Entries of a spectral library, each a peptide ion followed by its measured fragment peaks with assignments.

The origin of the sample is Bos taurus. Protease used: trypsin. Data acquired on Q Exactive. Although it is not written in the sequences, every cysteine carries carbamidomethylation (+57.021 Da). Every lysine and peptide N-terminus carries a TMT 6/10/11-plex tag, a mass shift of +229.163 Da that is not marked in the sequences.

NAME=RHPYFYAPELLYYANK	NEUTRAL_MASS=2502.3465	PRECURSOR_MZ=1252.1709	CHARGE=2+
100.096 = 2
110.071 = 5 imm H
112.087 = 2 imm R-NH3
136.075 = 8 imm Y
138.055 = 3
155.126 = 2
157.133 = 3
158.130 = 3
173.149 = 4
175.156 = 5
186.152 = 4
188.159 = 9
217.108 = 2
227.102 = 7 internal PE
229.166 = 4
230.169 = 100 intact tag
233.127 = 3 internal PY-CO
235.118 = 6 internal HP
247.196 = 3
248.179 = 3
261.122 = 4 internal PY
328.253 = 2
330.269 = 2
340.185 = 8 internal PEL
341.248 = 3
343.261 = 2
344.248 = 32
369.243 = 12
370.282 = 2
376.274 = 27 y1
380.168 = 4
386.270 = 37 b1
408.189 = 4 internal PYF
453.268 = 2 internal PELL
456.800 = 2
463.294 = 2
473.299 = 3
478.307 = 8
490.317 = 24 y2
495.333 = 6 a2
506.301 = 18 b2-NH3
523.328 = 11 b2
524.323 = 3
561.353 = 22 y3
582.810 = 2
614.293 = 2
642.305 = 3
681.862 = 2
687.363 = 2
695.856 = 9 b9++
700.528 = 2
724.416 = 17 y4
738.419 = 5
752.398 = 7 b10++
755.450 = 2 a4
766.417 = 5 b4-NH3
779.388 = 2
783.445 = 3 b4
808.938 = 5 b11++
885.488 = 4
886.518 = 2
887.479 = 14 y5
890.470 = 4 b12++
902.518 = 4
912.589 = 5
913.512 = 4
914.486 = 3
930.542 = 3
931.511 = 2
972.003 = 2 b13++
1000.560 = 6 y6
1048.555 = 3
1050.582 = 2
1065.570 = 5
1076.549 = 6 b6-NH3
1077.591 = 4
1093.573 = 5 b6
1113.647 = 5 y7
1136.658 = 7
1137.615 = 4
1147.583 = 7 b7-NH3
1164.608 = 8 b7
1173.613 = 3
1175.161 = 3
1229.716 = 3
1231.693 = 2
1243.212 = 5
1243.670 = 25 precursor-NH3++
1244.215 = 28
1339.741 = 12 y9
1362.717 = 3 a9
1373.733 = 2
1390.710 = 7 b9
1410.777 = 4 y10
1411.836 = 2
1503.855 = 2
1573.903 = 2
1588.948 = 3
1617.942 = 2
1752.019 = 2
Certainty: highly likely